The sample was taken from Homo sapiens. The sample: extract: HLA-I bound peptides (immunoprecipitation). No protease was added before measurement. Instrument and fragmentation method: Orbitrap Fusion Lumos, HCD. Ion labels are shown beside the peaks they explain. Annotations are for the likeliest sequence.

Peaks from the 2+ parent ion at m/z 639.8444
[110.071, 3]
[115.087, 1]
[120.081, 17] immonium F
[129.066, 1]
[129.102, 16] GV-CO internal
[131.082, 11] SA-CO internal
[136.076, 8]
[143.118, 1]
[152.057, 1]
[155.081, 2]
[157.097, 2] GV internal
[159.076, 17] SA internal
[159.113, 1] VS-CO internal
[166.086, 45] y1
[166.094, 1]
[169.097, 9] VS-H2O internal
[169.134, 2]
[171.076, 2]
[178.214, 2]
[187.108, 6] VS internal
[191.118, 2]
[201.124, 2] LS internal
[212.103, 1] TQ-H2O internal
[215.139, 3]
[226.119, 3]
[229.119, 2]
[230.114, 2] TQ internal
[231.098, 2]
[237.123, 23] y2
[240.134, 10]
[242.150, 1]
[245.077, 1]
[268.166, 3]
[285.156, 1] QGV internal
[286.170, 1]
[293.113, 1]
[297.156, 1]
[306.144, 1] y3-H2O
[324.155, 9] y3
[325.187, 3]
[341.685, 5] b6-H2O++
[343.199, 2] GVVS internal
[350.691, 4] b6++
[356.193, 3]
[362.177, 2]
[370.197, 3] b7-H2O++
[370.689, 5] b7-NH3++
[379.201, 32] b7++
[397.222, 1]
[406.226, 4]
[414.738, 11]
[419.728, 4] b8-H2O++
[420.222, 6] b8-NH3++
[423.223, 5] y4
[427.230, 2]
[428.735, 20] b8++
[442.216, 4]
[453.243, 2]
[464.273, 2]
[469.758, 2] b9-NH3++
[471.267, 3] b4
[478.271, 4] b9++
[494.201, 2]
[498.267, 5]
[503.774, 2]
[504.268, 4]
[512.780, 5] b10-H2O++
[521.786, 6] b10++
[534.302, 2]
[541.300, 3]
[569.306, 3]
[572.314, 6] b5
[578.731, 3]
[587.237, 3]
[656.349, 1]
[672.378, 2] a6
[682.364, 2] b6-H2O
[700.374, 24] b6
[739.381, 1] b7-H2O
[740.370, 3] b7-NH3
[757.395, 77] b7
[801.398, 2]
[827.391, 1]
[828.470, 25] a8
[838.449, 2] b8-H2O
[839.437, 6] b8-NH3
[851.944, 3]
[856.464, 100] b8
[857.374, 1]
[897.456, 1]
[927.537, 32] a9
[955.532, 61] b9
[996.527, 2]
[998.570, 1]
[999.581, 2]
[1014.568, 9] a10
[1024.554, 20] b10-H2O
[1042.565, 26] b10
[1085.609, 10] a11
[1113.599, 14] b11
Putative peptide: RLSNTQGVVSAF
Confidence: almost certain
Mods: none
Formula: C55H91N17O18
Monoisotopic mass: 1277.6728 Da
Precursor error: +1.1 ppm
Explained intensity: 84%
Cleavages seen: 8 of 11
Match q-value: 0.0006
Source protein: ATP synthase peripheral stalk subunit OSCP, mitochondrial (ATP5PO, P48047)
Location: 117-128
Organism: Homo sapiens
Order not shown by the fragments: R1-N4